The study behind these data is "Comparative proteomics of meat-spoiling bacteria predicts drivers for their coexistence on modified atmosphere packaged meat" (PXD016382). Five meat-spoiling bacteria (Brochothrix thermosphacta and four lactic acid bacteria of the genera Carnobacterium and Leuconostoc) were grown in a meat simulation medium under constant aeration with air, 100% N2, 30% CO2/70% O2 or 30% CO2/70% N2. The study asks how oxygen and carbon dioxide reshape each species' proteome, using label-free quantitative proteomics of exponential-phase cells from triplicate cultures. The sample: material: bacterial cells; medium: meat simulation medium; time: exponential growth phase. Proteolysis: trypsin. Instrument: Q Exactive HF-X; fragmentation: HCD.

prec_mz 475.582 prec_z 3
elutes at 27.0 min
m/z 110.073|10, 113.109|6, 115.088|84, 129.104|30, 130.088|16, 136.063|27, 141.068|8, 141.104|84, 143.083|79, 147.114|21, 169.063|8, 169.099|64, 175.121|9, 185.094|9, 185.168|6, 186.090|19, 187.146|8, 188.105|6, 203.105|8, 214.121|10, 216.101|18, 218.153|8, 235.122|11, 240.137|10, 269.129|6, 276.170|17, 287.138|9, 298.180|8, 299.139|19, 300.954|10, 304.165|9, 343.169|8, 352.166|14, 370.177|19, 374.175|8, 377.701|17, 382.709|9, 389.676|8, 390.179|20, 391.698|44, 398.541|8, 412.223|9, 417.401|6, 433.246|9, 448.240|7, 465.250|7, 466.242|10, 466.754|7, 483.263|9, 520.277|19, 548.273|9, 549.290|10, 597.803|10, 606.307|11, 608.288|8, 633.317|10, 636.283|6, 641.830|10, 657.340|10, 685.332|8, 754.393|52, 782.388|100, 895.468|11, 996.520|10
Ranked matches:
1. AAANTTLPHS(fo)SGAAK, probability 0.80
2. something else, probability 0.20
Measured neutral mass: 1423.724 Da
Assigned peaks: y1 at 147.114, y2 at 218.153, y5 at 433.246, y6 at 548.273, y7 at 685.332, y7^2 at 343.169, y8 at 782.388, y8^2 at 391.698, y9 at 895.468, y9^2 at 448.240, y10 at 996.520, y11^2 at 549.290, y12^2 at 606.307, y13^2 at 641.830, b2 at 143.083, b3 at 214.121, y1-18 at 129.104, y1-17 at 130.088, y12-17^2 at 597.803, y13-17^2 at 633.317, a2 at 115.088, int TT-18 at 185.094, int AN at 186.090, int NT-28 at 188.105, int TT at 203.105, int NT at 216.101, int PH at 235.122, int ANT-18 at 269.129, int ANT at 287.138, Imm-H at 110.073